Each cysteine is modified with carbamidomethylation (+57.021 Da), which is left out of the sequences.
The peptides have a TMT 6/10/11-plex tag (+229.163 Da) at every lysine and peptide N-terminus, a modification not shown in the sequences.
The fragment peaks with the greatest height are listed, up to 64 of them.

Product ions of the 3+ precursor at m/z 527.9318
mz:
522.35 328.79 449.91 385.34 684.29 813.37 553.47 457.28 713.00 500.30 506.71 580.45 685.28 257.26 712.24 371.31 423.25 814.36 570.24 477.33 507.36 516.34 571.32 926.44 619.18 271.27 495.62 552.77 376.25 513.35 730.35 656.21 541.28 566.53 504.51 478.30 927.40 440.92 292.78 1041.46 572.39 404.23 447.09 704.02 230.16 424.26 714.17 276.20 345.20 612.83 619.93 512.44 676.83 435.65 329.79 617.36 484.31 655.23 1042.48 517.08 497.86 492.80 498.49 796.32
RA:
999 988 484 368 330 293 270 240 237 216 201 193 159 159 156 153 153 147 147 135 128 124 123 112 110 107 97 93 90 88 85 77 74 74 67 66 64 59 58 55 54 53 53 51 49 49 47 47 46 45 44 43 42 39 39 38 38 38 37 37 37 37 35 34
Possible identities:
  SSHDLENFFTR (prob. 99%)
Formula: C67[13C]4H105N18[15N]O22
Error: -3.2 ppm
Peptide ends: one end was not made by the enzyme
Residues whose order the peaks leave open: S1-S2, T10-R11
Fragment annotation:
| m/z | ion |
|---|---|
| 271.27 | b3^2 |
| 276.20 | y2 |
| 328.79 | b4^2 |
| 376.25 | a2 or b5-18^2 |
| 385.34 | b5^2 |
| 404.23 | b2 |
| 423.25 | y3 |
| 424.26 | y3 M+1 |
| 449.91 | b6^2 |
| 506.71 | b7^2 |
| 513.35 | a3 |
| 541.28 | b3 |
| 570.24 | y4 |
| 580.45 | b8^2 |
| 656.21 | b4 |
| 684.29 | y5 |
| 685.28 | y5 M+1 |
| 796.32 | y6-17 |
| 813.37 | y6 |
| 814.36 | y6 M+1 |
| 926.44 | y7 |
| 927.40 | y7 M+1 |
| 1041.46 | y8 |
| 1042.48 | y8 M+1 |

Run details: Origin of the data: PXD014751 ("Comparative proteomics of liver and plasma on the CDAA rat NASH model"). Species: Rattus norvegicus. Sample details: strain: Han Wistar (RjHan:WI); time: 12 weeks on diet; diet: CDAA and CSAA animals mixed in one TMT plex. Protease: trypsin. The mass spectrometer used was Orbitrap Fusion Lumos, with CID as the fragmentation method. Fragment m/z values are accurate only to about 0.5.